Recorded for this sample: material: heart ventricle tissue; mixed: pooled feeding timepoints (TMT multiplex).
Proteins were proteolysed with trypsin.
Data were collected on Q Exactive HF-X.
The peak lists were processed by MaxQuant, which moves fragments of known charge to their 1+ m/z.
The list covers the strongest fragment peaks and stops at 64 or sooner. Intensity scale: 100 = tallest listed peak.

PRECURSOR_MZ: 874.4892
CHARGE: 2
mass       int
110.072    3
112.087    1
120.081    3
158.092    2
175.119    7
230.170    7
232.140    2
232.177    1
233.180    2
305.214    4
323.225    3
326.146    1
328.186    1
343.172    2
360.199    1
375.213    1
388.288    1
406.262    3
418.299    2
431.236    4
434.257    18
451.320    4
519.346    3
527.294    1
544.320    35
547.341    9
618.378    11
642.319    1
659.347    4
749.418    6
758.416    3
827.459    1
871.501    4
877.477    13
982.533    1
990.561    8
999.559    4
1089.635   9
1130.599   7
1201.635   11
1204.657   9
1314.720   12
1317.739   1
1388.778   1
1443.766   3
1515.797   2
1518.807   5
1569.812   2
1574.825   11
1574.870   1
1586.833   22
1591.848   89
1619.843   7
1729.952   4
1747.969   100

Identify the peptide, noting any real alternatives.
{"(+304.21)-EIAMQLVDLAQGR": "secure"}

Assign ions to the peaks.
mz,ion
175.119,y1
232.140,y2
360.199,y3
431.236,y4
544.320,y5
659.347,y6
758.416,y7
871.501,y8
999.559,y9
1130.599,y10
1201.635,y11
1314.720,y12
434.257,b1
547.341,b2
618.378,b3
749.418,b4
877.477,b5
990.561,b6
1089.635,b7
1204.657,b8
1317.739,b9
1388.778,b10
158.092,y1-NH3
343.172,y3-NH3
527.294,y5-NH3
642.319,y6-NH3
982.533,y9-NH3
406.262,a1
519.346,a2
1747.969,prec
328.186,int(LVD)
112.087,immonium R-NH3
305.214,intact tag

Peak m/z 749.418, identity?
The identity of the m/z 749.418 peak is b4: the first 4 residues (EIAM), charge 1+.

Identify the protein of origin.
D-3-phosphoglycerate dehydrogenase (PHGDH, A0A9F2QC67), residues 304 to 316.